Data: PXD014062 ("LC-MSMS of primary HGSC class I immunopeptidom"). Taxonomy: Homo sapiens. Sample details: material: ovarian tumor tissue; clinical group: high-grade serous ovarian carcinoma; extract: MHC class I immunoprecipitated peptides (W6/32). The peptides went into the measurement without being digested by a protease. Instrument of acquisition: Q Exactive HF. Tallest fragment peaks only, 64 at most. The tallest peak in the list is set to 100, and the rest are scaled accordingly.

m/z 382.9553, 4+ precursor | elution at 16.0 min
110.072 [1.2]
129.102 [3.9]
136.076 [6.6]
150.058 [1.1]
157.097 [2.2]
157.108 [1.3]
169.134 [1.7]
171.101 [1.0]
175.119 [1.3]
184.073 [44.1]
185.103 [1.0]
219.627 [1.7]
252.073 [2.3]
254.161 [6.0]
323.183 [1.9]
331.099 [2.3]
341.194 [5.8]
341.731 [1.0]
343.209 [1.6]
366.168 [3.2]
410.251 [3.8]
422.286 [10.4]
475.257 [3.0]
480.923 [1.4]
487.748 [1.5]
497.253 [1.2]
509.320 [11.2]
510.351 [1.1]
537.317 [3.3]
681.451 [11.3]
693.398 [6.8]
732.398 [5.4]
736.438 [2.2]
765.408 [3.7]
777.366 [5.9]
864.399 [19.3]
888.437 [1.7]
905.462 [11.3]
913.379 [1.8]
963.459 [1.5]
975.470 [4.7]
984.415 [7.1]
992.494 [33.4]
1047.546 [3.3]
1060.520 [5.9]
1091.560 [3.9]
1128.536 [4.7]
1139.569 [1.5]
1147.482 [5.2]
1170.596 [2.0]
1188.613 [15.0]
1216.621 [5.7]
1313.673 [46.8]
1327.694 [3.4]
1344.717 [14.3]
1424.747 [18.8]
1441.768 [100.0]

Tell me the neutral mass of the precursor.
The neutral mass is 1527.792 Da, from (m/z − 1.00728) × 4.

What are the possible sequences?
SPRPVSGMERERK
Posterior probability: 99%
Competing matches: n/a

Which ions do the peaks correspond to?
1441.77 y12, 992.49 y8, 1424.75 y12-NH3, 1188.61 y10, 1344.72 y11, 905.46 y7, 509.32 a5, 254.16 PR internal, 341.19 b3, 975.47 y8-NH3, 1091.56 y9, 129.10 y1-H2O, 1327.69 y11-NH3, 537.32 b5, 157.10 a2, 1170.60 y10-H2O, 323.18 b3-H2O, 219.63 b4++, 888.44 y7-NH3, 487.75 y8-H2O++, 171.10 b3++